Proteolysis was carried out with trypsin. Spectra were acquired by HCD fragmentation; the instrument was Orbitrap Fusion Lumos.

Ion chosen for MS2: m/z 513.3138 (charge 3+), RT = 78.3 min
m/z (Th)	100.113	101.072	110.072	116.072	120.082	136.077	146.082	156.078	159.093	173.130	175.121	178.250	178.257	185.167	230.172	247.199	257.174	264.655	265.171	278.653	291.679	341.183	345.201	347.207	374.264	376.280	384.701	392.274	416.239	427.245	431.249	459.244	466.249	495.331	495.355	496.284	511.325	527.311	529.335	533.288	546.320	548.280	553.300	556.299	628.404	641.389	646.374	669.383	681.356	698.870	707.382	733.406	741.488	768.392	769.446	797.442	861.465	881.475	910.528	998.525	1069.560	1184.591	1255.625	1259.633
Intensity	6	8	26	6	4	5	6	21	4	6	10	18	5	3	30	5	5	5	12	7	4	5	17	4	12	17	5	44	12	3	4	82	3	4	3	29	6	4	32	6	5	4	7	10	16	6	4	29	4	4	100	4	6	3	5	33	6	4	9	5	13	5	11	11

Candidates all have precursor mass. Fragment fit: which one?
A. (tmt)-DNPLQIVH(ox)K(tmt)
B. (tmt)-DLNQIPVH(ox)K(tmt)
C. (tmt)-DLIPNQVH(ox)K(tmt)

Best fit: A
The b and y ion matches total 11 for A, 6 for B and 6 for C.

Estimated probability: 0.90
Peak assignments:
| m/z | ion |
|---|---|
| 101.072 | Imm-Q |
| 110.072 | Imm-H |
| 230.172 | intact tag |
| 265.171 | y2++ |
| 345.201 | b1 |
| 376.280 | y1 |
| 431.249 | a2 |
| 459.244 | b2 |
| 511.325 | y2-H2O |
| 529.335 | y2 |
| 556.299 | b3 |
| 628.404 | y3 |
| 641.389 | a4 |
| 669.383 | b4 |
| 741.488 | y4 |
| 769.446 | a5 |
| 797.442 | b5 |
| 910.528 | b6 |